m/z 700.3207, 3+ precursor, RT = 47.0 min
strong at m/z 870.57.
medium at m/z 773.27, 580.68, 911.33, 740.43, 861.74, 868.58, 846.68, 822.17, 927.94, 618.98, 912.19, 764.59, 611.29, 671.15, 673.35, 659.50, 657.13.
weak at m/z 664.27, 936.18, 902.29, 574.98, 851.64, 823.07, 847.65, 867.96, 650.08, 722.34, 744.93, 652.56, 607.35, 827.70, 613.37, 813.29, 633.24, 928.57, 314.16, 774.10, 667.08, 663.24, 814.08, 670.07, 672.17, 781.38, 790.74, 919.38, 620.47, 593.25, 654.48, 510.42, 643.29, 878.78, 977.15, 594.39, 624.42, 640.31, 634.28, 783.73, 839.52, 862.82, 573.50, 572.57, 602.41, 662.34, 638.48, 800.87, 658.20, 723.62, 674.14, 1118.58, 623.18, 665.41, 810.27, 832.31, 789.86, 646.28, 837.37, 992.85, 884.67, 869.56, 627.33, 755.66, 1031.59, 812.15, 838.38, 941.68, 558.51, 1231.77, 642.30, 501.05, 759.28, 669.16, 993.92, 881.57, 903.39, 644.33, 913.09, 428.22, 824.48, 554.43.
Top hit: (fo)-DTDPDSKPFSLQETYEAK, moderate; or DT(fo)DPDSKPFSLQETYEAK, very low
Precursor neutral mass: 2097.940 Da
Identified fragments for the leading candidate: 510.42 is y4 | 580.68 is y15+++ | 611.29 is y5 | 657.13 is y11++ | 659.50 is b6 | 740.43 is y6 | 764.59 is y13++ | 822.17 is y14++ | 861.74 is y15-H2O++ | 868.58 is y7 | 869.56 is y7 isotope | 870.57 is y15++ | 927.94 is y16++ | 1031.59 is b9 | 1118.58 is b10 | 1231.77 is b11

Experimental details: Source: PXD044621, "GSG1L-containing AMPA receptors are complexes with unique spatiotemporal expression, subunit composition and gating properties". Sample organism: Rattus norvegicus. Conditions of this sample: material: brain membranes; extract: affinity purified protein complexes, in-gel tryptic digest. Proteins were cut into peptides with trypsin. Instrument = LTQ Orbitrap Elite. Low-resolution MS/MS; allow 0.5 m/z on fragment masses.